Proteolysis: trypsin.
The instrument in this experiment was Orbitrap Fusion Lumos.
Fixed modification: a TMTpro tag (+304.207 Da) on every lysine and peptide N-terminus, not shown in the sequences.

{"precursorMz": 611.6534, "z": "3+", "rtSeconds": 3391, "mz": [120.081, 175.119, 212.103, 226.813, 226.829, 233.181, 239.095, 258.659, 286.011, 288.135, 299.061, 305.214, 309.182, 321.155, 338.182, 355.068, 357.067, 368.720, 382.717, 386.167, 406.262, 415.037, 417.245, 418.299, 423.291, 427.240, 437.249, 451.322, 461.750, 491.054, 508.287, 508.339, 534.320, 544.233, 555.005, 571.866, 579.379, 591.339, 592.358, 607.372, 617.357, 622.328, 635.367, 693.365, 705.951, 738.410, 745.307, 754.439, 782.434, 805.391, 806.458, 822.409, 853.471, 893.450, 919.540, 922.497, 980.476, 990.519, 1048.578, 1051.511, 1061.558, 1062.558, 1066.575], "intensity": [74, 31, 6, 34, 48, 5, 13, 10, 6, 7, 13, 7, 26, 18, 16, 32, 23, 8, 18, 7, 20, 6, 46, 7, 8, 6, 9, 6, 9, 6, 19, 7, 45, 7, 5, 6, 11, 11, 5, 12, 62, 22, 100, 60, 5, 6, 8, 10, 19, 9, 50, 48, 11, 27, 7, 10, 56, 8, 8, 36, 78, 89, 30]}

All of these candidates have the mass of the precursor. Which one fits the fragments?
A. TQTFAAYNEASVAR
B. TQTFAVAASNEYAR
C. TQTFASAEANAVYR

(C)

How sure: 99%
Assignments:
175.119  y(1)
338.182  y(2)
437.249  y(3)
508.287  y(4)
622.328  y(5)
693.365  y(6)
822.409  y(7)
893.450  y(8)
980.476  y(9)
1051.511  y(10)
406.262  b(1)
534.320  b(2)
635.367  b(3)
782.434  b(4)
853.471  b(5)
321.155  y(2)-NH3
617.357  b(3)-H2O
922.497  b(6)-H2O
607.372  a(3)
754.439  a(4)
386.167  internal-AEAN
120.081  immonium F
305.214  intact tag
Likely also present: LSSVDLER/2 at m/z 611.85, with y(3) 417.245, b(3) 592.358, b(5) 806.458, b(6) 919.540, b(7) 1048.578